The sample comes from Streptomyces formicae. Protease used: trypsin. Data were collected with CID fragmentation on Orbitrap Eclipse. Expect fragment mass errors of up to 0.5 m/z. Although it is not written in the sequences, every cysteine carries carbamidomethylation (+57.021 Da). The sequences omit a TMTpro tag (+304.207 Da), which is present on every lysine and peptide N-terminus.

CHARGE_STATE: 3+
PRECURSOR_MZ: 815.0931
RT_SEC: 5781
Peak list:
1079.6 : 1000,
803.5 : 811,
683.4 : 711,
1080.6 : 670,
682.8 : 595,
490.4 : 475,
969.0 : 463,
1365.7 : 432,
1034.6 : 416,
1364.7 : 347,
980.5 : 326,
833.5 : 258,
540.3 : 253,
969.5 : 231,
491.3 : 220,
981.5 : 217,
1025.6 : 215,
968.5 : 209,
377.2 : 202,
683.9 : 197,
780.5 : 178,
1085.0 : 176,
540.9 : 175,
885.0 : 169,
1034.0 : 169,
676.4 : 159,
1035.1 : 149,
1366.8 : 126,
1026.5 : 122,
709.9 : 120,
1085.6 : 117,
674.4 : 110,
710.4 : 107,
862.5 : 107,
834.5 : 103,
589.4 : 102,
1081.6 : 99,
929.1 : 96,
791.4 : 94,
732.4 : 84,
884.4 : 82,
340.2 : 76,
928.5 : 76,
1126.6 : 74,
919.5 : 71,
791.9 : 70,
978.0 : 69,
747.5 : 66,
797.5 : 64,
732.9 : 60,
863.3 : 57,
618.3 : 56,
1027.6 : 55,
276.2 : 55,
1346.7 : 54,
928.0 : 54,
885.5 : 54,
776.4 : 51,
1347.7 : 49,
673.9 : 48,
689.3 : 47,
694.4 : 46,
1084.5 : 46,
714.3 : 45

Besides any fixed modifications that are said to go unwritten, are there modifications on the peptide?
No, none.

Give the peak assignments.
y2 +TR = 276.2 | y3 +T = 377.2 | y4 +L = 490.4 | y5 +V = 589.4 | y6 +S = 676.4 | y7 +A = 747.5 | y8 +D = 862.5 | y9 +Y = 1025.6 | y12 +PEL = 1364.7 | y12 2+ = 682.8 | y13 2+ +V = 732.4 | b4 = 776.4 | b5 +G = 833.5 | b6 +F = 980.5 | b7 +V = 1079.6 | b7 2+ = 540.3 | b10 2+ +PEL = 709.9 | b11 2+ +Y = 791.4 | b13 2+ +DA = 884.4 | b14 2+ +S = 928.0 | b16 2+ +VL = 1034.0 | b17 2+ +T = 1085.0 | y12-H2O = 1346.7 | y12-H2O 2+ = 673.9 | b15-H2O 2+ = 968.5 | b6 M+1 = 981.5 | y9 M+1 = 1026.5 | b7 M+1 = 1080.6

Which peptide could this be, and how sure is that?
NLDEGFVPELYDASVLTTR [confident, 99%]

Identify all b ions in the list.
b4, b5, b6, b7, b10, b11, b13, b14, b16 and b17.

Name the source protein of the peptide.
O-phosphoserine sulfhydrylase (KY5_3048c, A0A291Q970), residues 214 to 232 (not unique: other genes encoding it, 1).

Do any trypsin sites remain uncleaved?
Missed cleavages: none.